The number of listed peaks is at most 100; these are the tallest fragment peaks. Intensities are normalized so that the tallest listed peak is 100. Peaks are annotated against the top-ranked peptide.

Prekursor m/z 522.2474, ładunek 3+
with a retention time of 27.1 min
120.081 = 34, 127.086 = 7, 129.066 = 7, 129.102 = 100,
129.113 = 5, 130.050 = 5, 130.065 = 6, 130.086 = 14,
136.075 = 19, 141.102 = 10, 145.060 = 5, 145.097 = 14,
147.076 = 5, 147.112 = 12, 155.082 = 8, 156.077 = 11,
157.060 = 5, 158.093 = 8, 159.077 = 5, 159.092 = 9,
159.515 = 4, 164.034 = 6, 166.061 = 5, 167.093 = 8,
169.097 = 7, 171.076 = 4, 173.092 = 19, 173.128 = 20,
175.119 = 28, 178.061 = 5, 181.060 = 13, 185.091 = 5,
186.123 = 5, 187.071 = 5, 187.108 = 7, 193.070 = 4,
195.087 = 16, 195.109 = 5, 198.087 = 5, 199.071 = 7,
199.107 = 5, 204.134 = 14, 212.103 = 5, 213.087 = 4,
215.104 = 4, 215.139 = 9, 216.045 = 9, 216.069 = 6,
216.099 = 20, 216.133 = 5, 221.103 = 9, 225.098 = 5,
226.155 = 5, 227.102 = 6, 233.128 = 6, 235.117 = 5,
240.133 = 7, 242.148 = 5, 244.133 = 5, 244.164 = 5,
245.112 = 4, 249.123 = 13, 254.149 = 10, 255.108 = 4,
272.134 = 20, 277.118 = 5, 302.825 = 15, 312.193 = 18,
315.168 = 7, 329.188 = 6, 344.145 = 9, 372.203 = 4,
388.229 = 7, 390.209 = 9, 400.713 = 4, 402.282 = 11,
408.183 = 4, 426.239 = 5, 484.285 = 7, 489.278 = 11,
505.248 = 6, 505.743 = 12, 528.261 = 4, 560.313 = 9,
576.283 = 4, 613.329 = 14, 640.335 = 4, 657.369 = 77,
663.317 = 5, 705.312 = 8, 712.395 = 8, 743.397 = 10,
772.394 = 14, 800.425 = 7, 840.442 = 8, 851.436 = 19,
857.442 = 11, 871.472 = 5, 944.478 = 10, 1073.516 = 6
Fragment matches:
y1 +R 175.119
y3 +KV 402.282
y6 +PED 743.397
y6^2 372.203
y7 +G 800.425
y7^2 400.713
y8 +G 857.442
y9 +S 944.478
y10 +E 1073.516
b2 +SQ 216.099
y1-17 158.093
y5-17^2 315.168
y10-18^2 528.261
b2-18 198.087
b2-17 199.071
Imm-F 120.081
Imm-R 129.113
Matches: {"SQFEESGGPEDKVR": "99%"}
Calculated mass: 1563.7165 Da; Mass error: +2.5 ppm; Explained intensity: 18%; Bond coverage: 8 of 13; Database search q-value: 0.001; Precursor neutral mass: 1563.720 Da; Specificity: one end was not made by the enzyme

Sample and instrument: Sample details: material: conidial surface peptides (trypsin shaving); medium: potato dextrose agar. Enzyme: trypsin. Source instrument: Q Exactive HF.